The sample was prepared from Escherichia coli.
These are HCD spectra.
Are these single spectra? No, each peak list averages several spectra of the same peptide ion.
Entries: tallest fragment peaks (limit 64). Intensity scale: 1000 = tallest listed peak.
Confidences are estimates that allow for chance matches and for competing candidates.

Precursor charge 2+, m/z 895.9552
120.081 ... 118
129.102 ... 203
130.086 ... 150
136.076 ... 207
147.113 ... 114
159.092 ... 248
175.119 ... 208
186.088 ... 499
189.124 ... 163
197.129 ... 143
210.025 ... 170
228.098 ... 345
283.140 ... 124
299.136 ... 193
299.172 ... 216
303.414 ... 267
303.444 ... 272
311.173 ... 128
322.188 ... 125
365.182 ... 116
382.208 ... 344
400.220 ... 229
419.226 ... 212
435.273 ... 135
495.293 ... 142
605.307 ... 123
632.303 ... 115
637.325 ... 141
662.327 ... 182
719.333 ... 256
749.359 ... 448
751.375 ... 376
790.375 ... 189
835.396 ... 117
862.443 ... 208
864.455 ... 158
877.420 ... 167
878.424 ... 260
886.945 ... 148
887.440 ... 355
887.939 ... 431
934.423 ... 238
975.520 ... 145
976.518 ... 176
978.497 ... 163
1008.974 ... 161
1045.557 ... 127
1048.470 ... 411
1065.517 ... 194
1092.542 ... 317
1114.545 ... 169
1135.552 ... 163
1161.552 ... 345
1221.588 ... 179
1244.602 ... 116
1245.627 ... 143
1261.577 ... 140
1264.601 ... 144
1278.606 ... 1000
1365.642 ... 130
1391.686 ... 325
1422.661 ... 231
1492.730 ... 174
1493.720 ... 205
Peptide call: ANLTLGENNINSDIFR (0.99)
Formula: C76H123N23O27
Theoretical neutral mass: 1789.8959 Da
Share of listed intensity explained: 43%
Cleavages seen: 13 of 15
Residues whose order the peaks leave open: A1-N2, S12-D13
Ion assignments:
mz,ion
175.119,y1
322.188,y2
435.273,y3
637.325,y5
751.375,y6
864.455,y7
978.497,y8
1092.542,y9
1221.588,y10
1278.606,y11
1391.686,y12
1492.730,y13
186.088,b2
299.172,b3
400.220,b4
1261.577,y11-NH3
382.208,b4-H2O
495.293,b5-H2O
886.945,prec-H2O++
887.440,prec-NH3++
120.081,immonium F
887.939,prec-NH3++ isotope
1493.720,y13 isotope